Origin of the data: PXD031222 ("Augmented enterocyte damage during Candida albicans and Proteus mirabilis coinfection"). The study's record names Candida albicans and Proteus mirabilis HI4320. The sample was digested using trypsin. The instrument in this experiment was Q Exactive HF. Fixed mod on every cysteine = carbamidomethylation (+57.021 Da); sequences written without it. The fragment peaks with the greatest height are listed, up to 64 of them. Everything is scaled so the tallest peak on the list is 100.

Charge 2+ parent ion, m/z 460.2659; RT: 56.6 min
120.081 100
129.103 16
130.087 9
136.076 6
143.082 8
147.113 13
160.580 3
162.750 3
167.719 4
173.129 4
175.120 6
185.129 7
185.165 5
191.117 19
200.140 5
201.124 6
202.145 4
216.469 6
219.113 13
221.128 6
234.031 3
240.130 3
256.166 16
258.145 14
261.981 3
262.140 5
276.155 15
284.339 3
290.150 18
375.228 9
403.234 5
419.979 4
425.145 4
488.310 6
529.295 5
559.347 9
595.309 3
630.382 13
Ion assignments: imm. F = 120.08, int(AF-CO) = 191.12, b3+ = 290.15, y1-H2O+ = 129.10, int(AAL) = 256.17, y2+ = 276.16, y2-H2O+ = 258.15, int(AF) = 219.11, y1+ = 147.11, y6+ = 630.38, y1-NH3+ = 130.09, y3+ = 375.23, y5+ = 559.35, b2+ = 143.08, int(AL) = 185.13, y4+ = 488.31, int(FAAL) = 403.23
First choice: AAFAALVEK
Chance of being right: 99%
Calculated monoisotopic mass: 918.5175 Da | Bond coverage: 7 of 8 | Protein match: Large ribosomal subunit protein bL20 (rplT, B4ETK9) | Position in protein: 104-112 | Residues whose order the peaks leave open: none